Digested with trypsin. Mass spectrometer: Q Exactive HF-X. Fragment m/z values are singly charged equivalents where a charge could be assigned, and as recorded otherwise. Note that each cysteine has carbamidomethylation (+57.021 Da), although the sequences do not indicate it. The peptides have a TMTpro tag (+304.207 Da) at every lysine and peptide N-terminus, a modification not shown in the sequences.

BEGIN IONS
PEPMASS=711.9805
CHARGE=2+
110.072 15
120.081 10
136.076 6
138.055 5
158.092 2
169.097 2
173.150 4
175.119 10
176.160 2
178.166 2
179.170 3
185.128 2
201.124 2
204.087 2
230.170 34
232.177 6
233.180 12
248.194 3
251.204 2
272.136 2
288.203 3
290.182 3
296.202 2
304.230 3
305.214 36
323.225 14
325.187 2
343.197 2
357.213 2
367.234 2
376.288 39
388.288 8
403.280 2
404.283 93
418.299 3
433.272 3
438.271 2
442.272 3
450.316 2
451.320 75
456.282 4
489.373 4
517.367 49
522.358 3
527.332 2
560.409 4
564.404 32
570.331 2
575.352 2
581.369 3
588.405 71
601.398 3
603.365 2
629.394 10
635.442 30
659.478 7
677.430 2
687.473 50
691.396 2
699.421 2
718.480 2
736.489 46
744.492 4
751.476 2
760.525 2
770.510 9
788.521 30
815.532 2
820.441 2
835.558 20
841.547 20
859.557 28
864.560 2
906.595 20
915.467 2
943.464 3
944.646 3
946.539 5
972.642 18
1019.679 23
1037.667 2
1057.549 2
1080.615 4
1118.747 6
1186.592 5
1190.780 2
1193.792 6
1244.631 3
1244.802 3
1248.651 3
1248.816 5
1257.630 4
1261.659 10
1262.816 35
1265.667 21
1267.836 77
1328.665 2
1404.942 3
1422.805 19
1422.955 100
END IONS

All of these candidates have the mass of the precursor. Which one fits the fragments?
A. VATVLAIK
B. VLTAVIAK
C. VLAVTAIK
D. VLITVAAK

It is C, VLAVTAIK. Matching b and y ions: 8 for A, 10 for B, 14 for C and 7 for D.

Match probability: 99%
Peak assignments: int. LA = 185.128, int. VT = 201.124, whole tag = 305.214, int. AVTA = 343.197, a1 = 376.288, b1 = 404.283, y1 = 451.320, a2 = 489.373, b2 = 517.367, a3 = 560.409, y2 = 564.404, b3 = 588.405, y3 = 635.442, a4 = 659.478, b4 = 687.473, y4-H2O = 718.480, y4 = 736.489, a5 = 760.525, b5-H2O = 770.510, b5 = 788.521, y5 = 835.558, b6-H2O = 841.547, b6 = 859.557, y6 = 906.595, a7 = 944.646, b7 = 972.642, y7 = 1019.679, parent = 1422.955